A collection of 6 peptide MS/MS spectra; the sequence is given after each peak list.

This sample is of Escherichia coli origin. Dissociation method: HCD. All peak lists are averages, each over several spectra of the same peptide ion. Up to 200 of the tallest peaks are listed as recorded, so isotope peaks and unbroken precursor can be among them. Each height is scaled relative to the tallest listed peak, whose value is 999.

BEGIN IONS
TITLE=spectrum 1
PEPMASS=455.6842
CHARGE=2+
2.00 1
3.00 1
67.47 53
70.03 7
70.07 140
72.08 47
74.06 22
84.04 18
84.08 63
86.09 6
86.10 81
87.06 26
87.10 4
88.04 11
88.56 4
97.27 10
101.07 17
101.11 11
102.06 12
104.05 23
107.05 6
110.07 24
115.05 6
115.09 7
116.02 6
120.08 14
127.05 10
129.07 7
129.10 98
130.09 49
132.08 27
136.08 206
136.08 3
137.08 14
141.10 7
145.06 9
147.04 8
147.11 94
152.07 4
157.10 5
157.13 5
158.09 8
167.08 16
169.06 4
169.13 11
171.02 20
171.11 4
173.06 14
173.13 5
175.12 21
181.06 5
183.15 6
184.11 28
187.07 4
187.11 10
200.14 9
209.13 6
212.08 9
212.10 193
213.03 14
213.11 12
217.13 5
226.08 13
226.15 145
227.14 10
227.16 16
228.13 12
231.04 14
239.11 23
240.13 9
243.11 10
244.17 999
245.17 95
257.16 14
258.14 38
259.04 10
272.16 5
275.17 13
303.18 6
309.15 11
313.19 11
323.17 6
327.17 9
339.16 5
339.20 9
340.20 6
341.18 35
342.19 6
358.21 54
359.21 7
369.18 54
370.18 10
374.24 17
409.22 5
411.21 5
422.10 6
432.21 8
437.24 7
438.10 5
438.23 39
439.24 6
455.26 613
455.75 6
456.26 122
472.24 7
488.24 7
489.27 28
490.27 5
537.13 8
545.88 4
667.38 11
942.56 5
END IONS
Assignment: C(pyrocam)DYDVQK
Probability: 99%
Ions assigned: 147.11 -> y1, 275.17 -> y2, 374.24 -> y3, 489.27 -> y4, 259.04 -> b2, 422.10 -> b3, 537.13 -> b4, 129.10 -> y1-H2O, 130.09 -> y1-NH3, 257.16 -> y2-H2O, 258.14 -> y2-NH3, 472.24 -> y4-NH3, 116.02 -> a1, 231.04 -> a2, 72.08 -> V immonium, 84.04 -> Q-NH3 immonium, 84.08 -> K-NH3 immonium, 88.04 -> D immonium, 101.07 -> Q immonium, 101.11 -> K immonium, 136.08 -> Y immonium, 137.08 -> Y immonium isotope, 490.27 -> y4 isotope

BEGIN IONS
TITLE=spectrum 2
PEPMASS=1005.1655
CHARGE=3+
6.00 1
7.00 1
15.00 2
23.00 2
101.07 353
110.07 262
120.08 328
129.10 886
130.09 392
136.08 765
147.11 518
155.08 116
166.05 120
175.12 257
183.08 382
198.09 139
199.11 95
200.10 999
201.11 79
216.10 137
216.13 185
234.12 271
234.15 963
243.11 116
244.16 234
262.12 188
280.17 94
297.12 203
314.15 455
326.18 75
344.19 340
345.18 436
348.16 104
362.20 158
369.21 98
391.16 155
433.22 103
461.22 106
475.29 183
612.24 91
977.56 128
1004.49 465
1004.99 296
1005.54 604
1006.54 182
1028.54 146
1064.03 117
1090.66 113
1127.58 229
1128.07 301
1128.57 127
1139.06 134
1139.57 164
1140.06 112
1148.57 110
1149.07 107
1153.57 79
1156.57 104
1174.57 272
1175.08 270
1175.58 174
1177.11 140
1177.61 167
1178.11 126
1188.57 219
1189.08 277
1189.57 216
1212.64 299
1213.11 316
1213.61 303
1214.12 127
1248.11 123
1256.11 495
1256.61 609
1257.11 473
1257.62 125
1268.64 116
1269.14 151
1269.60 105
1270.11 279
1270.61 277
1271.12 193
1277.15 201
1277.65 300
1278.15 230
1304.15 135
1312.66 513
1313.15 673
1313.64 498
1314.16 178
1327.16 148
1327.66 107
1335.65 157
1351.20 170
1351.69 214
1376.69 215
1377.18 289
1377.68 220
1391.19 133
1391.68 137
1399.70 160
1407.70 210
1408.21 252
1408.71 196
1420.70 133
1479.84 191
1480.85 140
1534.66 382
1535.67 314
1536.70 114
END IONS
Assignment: AQNFEAVAQYQFDFGLRPSLAYLQSK plus a sodium ion in place of a proton (+21.982 Da), site not determined
Probability: 90%
Ions assigned: 147.11 -> y1, 234.15 -> y2, 362.20 -> y3, 475.29 -> y4, 1479.84 -> y13, 1277.15 -> y22^2+, 1407.70 -> y24^2+, 200.10 -> b2, 314.15 -> b3, 461.22 -> b4, 612.24 -> b5, 1534.66 -> b13, 1188.57 -> b21^2+, 1270.11 -> b22^2+, 129.10 -> y1-H2O, 130.09 -> y1-NH3, 216.13 -> y2-H2O, 344.19 -> y3-H2O, 345.18 -> y3-NH3, 1268.64 -> y22-NH3^2+, 183.08 -> b2-NH3, 297.12 -> b3-NH3, 433.22 -> a4, 198.09 -> QS-H2O internal, 216.10 -> QS internal, 234.12 -> NF-CO internal, 243.11 -> QN internal, 262.12 -> NF internal, 369.21 -> PSLA internal, 391.16 -> QFD internal, 101.07 -> Q immonium, 120.08 -> F immonium, 136.08 -> Y immonium, 201.11 -> b2 isotope, 1189.08 -> b21^2+ isotope, 1189.57 -> b21^2+ 2nd isotope, 1269.14 -> y22-NH3^2+ isotope, 1270.61 -> b22^2+ isotope, 1271.12 -> b22^2+ 2nd isotope, 1277.65 -> y22^2+ isotope, 1278.15 -> y22^2+ 2nd isotope, 1408.21 -> y24^2+ isotope, 1408.71 -> y24^2+ 2nd isotope, 1480.85 -> y13 isotope, 1535.67 -> b13 isotope

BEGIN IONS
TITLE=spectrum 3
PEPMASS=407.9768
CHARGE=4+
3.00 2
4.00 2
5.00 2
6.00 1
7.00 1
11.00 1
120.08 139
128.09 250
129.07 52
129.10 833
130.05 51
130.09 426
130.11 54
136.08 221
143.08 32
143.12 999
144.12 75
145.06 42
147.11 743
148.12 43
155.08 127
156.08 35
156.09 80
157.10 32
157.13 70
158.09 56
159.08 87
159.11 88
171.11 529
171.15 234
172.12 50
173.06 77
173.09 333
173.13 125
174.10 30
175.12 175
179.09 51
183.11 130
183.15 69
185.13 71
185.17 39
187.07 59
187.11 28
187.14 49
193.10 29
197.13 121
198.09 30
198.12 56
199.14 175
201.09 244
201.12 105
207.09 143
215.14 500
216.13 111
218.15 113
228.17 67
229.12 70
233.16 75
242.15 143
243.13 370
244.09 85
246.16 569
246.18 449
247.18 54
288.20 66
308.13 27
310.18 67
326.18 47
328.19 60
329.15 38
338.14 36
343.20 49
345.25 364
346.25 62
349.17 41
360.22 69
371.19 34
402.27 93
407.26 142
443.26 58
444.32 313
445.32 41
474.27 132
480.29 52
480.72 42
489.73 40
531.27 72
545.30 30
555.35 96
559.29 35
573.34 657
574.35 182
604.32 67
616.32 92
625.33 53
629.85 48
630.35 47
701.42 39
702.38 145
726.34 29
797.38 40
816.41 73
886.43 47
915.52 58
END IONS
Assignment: AVAEGASKVDGAEVVVK
Probability: 99%
Ions assigned: 147.11 -> y1, 246.18 -> y2, 345.25 -> y3, 173.13 -> y3^2+, 444.32 -> y4, 701.42 -> y7, 915.52 -> y9, 629.85 -> y13^2+, 171.11 -> b2, 242.15 -> b3, 371.19 -> b4, 129.10 -> y1-H2O, 130.09 -> y1-NH3, 228.17 -> y2-H2O, 555.35 -> y5-H2O, 143.12 -> a2, 343.20 -> a4, 244.09 -> DGA internal, 310.18 -> EVV-H2O internal, 328.19 -> EVV internal, 329.15 -> AEGA internal, 130.11 -> y1-H2O isotope, 144.12 -> a2 isotope, 148.12 -> y1 isotope, 172.12 -> b2 isotope, 247.18 -> y2 isotope, 346.25 -> y3 isotope, 445.32 -> y4 isotope, 630.35 -> y13^2+ isotope

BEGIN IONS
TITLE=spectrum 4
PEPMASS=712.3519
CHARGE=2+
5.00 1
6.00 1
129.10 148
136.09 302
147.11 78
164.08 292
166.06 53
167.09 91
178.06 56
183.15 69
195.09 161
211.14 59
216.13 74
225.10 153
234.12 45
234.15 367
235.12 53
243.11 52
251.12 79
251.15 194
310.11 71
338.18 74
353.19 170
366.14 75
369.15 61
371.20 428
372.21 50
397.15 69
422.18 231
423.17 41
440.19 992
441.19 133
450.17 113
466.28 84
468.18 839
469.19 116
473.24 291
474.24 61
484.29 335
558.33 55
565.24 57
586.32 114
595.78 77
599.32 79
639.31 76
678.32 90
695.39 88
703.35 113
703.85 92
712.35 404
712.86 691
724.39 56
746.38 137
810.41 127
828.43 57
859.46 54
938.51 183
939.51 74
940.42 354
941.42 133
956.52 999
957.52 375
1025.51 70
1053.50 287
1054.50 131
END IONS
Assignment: ASDGHPIFDIHSK
Probability: 99%
Ions assigned: 147.11 -> y1, 234.15 -> y2, 371.20 -> y3, 484.29 -> y4, 599.32 -> y5, 746.38 -> y6, 859.46 -> y7, 956.52 -> y8, 468.18 -> b5, 565.24 -> b6, 678.32 -> b7, 940.42 -> b9, 1053.50 -> b10, 595.78 -> b11^2+, 129.10 -> y1-H2O, 216.13 -> y2-H2O, 353.19 -> y3-H2O, 466.28 -> y4-H2O, 938.51 -> y8-H2O, 450.17 -> b5-H2O, 440.19 -> a5, 1025.51 -> a10, 703.35 -> p-H2O^2+, 712.35 -> p^2+, 167.09 -> GH-CO internal, 183.15 -> PI-CO internal, 195.09 -> GH internal, 211.14 -> PI internal, 225.10 -> HS internal, 235.12 -> HP internal, 251.15 -> IH internal, 310.11 -> DGH internal, 338.18 -> IHS internal, 397.15 -> SDGH internal, 473.24 -> PIFD internal, 586.32 -> PIFDI internal, 372.21 -> y3 isotope, 441.19 -> a5 isotope, 469.19 -> b5 isotope, 474.24 -> PIFD internal isotope, 703.85 -> p-H2O^2+ isotope, 712.86 -> p^2+ isotope, 939.51 -> y8-H2O isotope, 941.42 -> b9 isotope, 957.52 -> y8 isotope, 1054.50 -> b10 isotope

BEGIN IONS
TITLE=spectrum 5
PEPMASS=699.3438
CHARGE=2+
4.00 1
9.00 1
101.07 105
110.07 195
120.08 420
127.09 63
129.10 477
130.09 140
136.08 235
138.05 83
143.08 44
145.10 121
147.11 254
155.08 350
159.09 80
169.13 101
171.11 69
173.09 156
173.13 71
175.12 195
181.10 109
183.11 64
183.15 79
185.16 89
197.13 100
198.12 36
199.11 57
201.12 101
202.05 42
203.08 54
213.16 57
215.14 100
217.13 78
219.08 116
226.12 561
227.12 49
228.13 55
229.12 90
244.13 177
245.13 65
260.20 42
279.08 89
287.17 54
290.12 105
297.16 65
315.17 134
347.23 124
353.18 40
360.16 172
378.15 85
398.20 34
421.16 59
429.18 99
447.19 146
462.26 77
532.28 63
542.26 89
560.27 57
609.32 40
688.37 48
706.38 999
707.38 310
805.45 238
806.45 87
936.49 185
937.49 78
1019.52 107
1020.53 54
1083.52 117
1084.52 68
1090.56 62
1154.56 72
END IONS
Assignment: ATAAM(ox)MVPFDSIK
Probability: 90%
Alternatives: ATAAMM(ox)VPFDSIK [5%]
The site of the modification is ambiguous.
Ions assigned, taking the likeliest candidate: 147.11 -> y1, 260.20 -> y2, 347.23 -> y3, 462.26 -> y4, 609.32 -> y5, 706.38 -> y6, 805.45 -> y7, 936.49 -> y8, 1083.52 -> y9, 542.26 -> y9^2+, 1154.56 -> y10, 173.09 -> b2, 244.13 -> b3, 315.17 -> b4, 129.10 -> y1-H2O, 130.09 -> y1-NH3, 688.37 -> y6-H2O, 1019.52 -> y9-CH4SO, 1090.56 -> y10-CH4SO, 155.08 -> b2-H2O, 226.12 -> b3-H2O, 297.16 -> b4-H2O, 398.20 -> b5-CH4SO, 145.10 -> a2, 287.17 -> a4, 143.08 -> AA internal, 169.13 -> VP-CO internal, 173.13 -> SI-CO internal, 183.11 -> SI-H2O internal, 197.13 -> VP internal, 201.12 -> SI internal, 217.13 -> PF-CO internal, 219.08 -> AM(ox) internal, 245.13 -> PF internal, 279.08 -> M(ox)M internal, 290.12 -> AAM(ox) internal, 360.16 -> PFD internal, 378.15 -> M(ox)MV internal, 421.16 -> AAM(ox)M internal, 447.19 -> PFDS internal, 560.27 -> PFDSI internal, 120.08 -> F immonium, 227.12 -> b3-H2O isotope, 707.38 -> y6 isotope, 806.45 -> y7 isotope, 937.49 -> y8 isotope, 1020.53 -> y9-CH4SO isotope, 1084.52 -> y9 isotope

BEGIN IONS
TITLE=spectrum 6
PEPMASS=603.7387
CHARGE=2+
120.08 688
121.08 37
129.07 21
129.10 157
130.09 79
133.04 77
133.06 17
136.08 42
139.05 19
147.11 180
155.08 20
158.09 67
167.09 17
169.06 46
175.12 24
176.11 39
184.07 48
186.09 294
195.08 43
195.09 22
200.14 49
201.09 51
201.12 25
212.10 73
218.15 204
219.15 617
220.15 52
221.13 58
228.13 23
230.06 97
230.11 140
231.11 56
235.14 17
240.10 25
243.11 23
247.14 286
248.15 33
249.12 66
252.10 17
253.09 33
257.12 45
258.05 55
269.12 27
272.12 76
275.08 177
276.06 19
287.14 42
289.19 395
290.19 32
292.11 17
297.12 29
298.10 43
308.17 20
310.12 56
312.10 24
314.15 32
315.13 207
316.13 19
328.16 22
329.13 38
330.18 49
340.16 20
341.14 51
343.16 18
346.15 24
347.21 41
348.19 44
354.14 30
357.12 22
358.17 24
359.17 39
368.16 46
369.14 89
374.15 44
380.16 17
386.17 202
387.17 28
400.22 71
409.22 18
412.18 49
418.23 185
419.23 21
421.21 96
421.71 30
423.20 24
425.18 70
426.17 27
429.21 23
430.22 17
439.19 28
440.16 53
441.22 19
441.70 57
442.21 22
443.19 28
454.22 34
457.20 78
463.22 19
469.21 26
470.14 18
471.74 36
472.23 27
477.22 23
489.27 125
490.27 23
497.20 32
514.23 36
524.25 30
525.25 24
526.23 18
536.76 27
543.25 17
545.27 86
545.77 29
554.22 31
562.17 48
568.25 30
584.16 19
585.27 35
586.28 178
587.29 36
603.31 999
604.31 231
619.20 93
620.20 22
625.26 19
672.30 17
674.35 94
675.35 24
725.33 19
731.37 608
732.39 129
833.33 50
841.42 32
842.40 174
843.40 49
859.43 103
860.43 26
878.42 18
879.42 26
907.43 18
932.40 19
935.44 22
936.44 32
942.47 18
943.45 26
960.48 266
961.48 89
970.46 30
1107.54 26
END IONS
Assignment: C(cam)NVTIGHDC(cam)M
Probability: 90%
Ions assigned: 562.17 -> y4, 619.20 -> y5, 833.33 -> y7, 932.40 -> y8, 275.08 -> b2, 374.15 -> b3, 258.05 -> b2-NH3, 357.12 -> b3-NH3, 133.04 -> a1, 346.15 -> a3, 620.20 -> y5 isotope